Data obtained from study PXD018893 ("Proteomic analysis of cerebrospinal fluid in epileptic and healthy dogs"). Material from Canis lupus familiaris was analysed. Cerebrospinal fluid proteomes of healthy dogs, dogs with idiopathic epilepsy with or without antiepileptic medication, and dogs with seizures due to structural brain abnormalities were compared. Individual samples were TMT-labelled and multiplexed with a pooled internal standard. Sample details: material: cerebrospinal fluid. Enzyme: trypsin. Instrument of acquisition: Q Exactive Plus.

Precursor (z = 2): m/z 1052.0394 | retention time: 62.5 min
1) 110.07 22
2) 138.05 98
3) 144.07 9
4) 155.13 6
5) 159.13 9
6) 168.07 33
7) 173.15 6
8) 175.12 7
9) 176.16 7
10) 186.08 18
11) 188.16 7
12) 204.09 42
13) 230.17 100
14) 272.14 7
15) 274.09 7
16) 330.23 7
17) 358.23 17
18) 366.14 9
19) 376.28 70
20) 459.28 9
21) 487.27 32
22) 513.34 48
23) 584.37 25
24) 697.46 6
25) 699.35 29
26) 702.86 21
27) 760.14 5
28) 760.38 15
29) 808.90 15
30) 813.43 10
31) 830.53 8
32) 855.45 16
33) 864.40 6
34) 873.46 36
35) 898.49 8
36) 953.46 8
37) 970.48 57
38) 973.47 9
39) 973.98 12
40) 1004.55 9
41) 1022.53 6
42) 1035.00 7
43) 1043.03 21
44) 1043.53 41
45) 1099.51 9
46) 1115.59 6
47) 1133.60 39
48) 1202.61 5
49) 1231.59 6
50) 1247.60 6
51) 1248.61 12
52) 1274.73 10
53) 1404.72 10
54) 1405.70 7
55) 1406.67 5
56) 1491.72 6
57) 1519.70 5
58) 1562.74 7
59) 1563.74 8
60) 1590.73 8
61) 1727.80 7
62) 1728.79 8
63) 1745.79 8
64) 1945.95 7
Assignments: [(376.28, "y1"), (513.34, "y2"), (584.37, "y3"), (697.46, "y4"), (1004.55, "y6"), (1133.60, "y7"), (1248.61, "y8"), (1404.72, "y9"), (702.86, "y9 2+"), (760.38, "y10 2+"), (808.90, "y11 2+"), (358.23, "b1"), (487.27, "b2"), (699.35, "b4"), (855.45, "b5"), (970.48, "b6"), (1099.51, "b7"), (1519.70, "b10"), (1590.73, "b11"), (1727.80, "b12"), (864.40, "b12 2+"), (1115.59, "y7-H2O"), (1231.59, "y8-NH3"), (953.46, "b6-NH3"), (330.23, "a1"), (459.28, "a2"), (1562.74, "a11"), (1043.03, "parent-H2O 2+"), (1043.53, "parent-NH3 2+"), (272.14, "internal-DR"), (110.07, "imm H"), (230.17, "cleaved tag"), (1563.74, "a11 isotope"), (1728.79, "b12 isotope")]
Proposed peptides:
1. (+229.16)-QEPDRN(+0.98)EC(+57.02)FLAHK(+229.16): 99%
Formula: C85[13C]8H145N23[15N]2O28S
Calculated monoisotopic mass: 2102.0621 Da
Error: +1.0 ppm
Explained intensity: 63%
Cleavages seen: 11 of 12
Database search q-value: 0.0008
Taxon: Canis lupus
Measured neutral mass: 2102.064 Da